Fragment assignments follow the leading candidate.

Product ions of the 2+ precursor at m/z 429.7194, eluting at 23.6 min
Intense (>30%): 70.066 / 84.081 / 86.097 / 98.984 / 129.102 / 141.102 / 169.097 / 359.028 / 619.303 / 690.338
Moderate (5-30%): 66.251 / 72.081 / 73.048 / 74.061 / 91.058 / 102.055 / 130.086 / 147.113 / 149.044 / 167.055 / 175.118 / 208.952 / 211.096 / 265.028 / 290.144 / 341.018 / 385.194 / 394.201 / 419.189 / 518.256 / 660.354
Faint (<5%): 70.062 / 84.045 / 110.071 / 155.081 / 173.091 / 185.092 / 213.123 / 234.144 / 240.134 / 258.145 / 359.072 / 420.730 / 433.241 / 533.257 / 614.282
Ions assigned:
70.066,imm. P
72.081,imm. V
74.061,imm. T
84.045,imm. E-H2O
102.055,imm. E
141.102,a2
169.097,b2
175.118,y1
240.134,b3
290.144,y2
385.194,y7-H2O++
394.201,y7++
419.189,y3
518.256,y4
619.303,y5
690.338,y6
Ranking: {"APATVEDR": 0.99}
PTMs: none; Formula: C35H59N11O14; Calculated mass: 857.4243 Da; Measured neutral mass: 857.424 Da

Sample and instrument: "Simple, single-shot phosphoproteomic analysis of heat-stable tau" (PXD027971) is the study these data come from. The study's record names Macaca mulatta and Rattus norvegicus. The sample: material: dorsolateral prefrontal cortex; time: 7 years of age; age group: young; extract: heat-stable fraction, total lysate (unenriched). Enzymatic digestion was performed using trypsin. Tandem mass spectra were obtained on Q Exactive.